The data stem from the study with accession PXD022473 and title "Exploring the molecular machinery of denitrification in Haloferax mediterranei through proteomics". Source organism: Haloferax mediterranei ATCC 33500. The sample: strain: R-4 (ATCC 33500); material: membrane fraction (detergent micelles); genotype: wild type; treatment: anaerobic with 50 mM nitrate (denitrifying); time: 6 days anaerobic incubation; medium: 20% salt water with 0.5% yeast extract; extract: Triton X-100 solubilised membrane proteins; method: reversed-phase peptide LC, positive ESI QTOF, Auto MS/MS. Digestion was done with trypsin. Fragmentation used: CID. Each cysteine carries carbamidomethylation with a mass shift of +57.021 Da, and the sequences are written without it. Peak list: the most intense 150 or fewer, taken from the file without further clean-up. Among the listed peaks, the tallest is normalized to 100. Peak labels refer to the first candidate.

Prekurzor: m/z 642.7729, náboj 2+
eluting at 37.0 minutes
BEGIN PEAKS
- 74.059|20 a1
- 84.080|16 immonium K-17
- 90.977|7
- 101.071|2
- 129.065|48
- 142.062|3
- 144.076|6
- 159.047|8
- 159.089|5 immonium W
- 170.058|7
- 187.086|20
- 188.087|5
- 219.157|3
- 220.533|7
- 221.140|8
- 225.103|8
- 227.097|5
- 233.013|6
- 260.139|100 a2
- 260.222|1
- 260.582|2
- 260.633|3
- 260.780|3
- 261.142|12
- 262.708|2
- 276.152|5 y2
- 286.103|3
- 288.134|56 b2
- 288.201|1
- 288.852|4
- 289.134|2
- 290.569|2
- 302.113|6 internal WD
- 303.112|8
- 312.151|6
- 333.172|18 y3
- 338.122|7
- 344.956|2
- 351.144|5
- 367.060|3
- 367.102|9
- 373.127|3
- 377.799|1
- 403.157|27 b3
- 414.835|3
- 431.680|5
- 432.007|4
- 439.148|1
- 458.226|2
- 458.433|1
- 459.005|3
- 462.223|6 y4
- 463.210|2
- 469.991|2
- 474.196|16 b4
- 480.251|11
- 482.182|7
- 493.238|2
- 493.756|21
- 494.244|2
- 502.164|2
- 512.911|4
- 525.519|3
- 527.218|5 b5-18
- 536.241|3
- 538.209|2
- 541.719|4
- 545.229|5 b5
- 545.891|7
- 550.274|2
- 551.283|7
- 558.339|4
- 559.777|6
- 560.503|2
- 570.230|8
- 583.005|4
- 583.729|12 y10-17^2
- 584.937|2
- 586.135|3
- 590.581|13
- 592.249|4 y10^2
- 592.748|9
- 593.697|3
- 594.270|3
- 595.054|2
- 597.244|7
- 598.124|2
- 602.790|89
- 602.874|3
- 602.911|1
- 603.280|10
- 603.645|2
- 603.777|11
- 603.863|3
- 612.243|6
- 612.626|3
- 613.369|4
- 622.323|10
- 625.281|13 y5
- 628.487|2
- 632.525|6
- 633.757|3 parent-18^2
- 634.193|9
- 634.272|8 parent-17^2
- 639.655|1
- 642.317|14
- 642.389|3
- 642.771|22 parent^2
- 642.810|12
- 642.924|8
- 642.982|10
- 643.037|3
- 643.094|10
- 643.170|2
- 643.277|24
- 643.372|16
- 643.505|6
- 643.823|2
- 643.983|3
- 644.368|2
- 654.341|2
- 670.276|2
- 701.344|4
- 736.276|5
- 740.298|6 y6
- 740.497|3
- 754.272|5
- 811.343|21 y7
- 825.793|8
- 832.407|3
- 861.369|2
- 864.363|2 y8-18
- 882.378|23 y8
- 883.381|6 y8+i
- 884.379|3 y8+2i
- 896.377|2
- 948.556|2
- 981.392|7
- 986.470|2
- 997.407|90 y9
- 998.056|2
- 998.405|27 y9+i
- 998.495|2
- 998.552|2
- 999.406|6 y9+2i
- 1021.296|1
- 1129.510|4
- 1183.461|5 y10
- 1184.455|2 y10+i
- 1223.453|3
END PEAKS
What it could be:
#1 TWDAADYEGEK - 0.99
Modified residues: none | Molecular formula: C56H77N13O22 | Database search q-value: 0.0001 | Source protein: Nitrous-oxide reductase (nosZ, I3R9L6) | Location: 547-557 | Species: Haloferax mediterranei | Residues whose order the peaks leave open: E10-K11